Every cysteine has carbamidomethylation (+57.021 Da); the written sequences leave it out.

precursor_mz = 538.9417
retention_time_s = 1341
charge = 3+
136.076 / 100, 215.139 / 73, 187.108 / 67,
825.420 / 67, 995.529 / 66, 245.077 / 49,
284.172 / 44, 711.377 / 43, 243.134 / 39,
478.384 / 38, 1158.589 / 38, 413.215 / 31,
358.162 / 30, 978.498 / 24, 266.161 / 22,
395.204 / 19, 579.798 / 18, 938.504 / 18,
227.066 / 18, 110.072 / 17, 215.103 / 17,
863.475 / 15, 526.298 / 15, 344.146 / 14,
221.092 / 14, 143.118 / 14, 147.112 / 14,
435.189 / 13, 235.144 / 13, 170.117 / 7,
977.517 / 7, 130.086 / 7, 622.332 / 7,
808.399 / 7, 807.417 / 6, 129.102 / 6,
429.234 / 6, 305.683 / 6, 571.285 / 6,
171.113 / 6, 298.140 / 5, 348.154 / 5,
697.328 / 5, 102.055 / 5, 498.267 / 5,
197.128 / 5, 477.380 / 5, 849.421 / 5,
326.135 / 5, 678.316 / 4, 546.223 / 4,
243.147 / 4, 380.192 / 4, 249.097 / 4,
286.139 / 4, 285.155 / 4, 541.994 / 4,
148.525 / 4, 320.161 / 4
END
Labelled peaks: 102.055 -> immonium E, 110.072 -> immonium H, 129.102 -> y1-18, 130.086 -> y1-17, 136.076 -> immonium Y, 143.118 -> GL-28 internal, 147.112 -> y1, 171.113 -> GL internal, 187.108 -> DV-28 internal, 215.103 -> DV internal, 215.139 -> a2, 221.092 -> YG internal, 227.066 -> ED-18 internal, 243.134 -> b2, 245.077 -> ED internal, 266.161 -> y2-18, 284.172 -> y2, 285.155 -> GLN internal, 320.161 -> VYG internal, 326.135 -> EDV-18 internal, 344.146 -> EDV internal, 358.162 -> b3, 380.192 -> IEH internal, 395.204 -> y3-18, 413.215 -> y3, 435.189 -> DVYG internal, 498.267 -> y9^2, 526.298 -> y4, 571.285 -> y10-17^2, 579.798 -> y10^2, 711.377 -> y6, 807.417 -> y7-18, 808.399 -> y7-17, 825.420 -> y7, 938.504 -> y8, 977.517 -> y9-18, 978.498 -> y9-17, 995.529 -> y9, 1158.589 -> y10
Call: IEDVYGLNGQIEHK
Estimated confidence: 99%
Runners-up: none
Modified residues: none
Share of listed intensity explained: 86%
Order not shown by the fragments: I1-E2, G9-Q10

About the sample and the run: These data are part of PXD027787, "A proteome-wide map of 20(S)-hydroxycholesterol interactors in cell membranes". Organism of origin: Mus musculus. A biotinylated, photoreactive chemoproteomics probe mimicking the osteogenic oxysterol 20(S)-hydroxycholesterol was used to map its protein interactors in membranes of living mouse fibroblasts. Probe pulldowns with competition by 20(S)-hydroxycholesterol and related sterols were quantified by TMT multiplexing or label-free analysis. The protease used was trypsin. Precursor fragmentation: HCD.